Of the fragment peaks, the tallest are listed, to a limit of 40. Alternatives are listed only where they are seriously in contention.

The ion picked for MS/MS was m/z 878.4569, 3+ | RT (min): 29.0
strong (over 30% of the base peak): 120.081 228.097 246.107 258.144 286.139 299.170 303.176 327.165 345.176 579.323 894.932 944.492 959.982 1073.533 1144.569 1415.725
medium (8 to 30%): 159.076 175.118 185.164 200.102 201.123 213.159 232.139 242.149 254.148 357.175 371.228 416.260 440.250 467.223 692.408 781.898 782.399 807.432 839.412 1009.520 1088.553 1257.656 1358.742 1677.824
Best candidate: SGTVLSAVLQDFGTLAEHDIYIAGR 99%
PTMs: none
Elemental formula: C117H185N31O38
Error: -0.3 ppm
Share of listed intensity explained: 86%
Ion assignments:
175.118  y1
232.139  y2
303.176  y3
416.260  y4
579.323  y5
692.408  y6
807.432  y7
944.492  y8
1073.533  y9
1144.569  y10
1257.656  y11
1415.725  y13
781.898  y14²⁺
1677.824  y15
839.412  y15²⁺
959.982  y17²⁺
1009.520  y18²⁺
1088.553  y20²⁺
246.107  b3
345.176  b4
894.932  y16-NH3²⁺
228.097  b3-H2O
327.165  b4-H2O
440.250  b5-H2O
159.076  internal GT
185.164  internal VL-CO
201.123  internal TV
213.159  internal VL
242.149  internal LQ
258.144  internal GTV
357.175  internal LQD
371.228  internal GTVL
120.081  F immonium
782.399  y14²⁺ iso1

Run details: The digestion used trypsin. Which instrument and fragmentation? Q Exactive HF and HCD.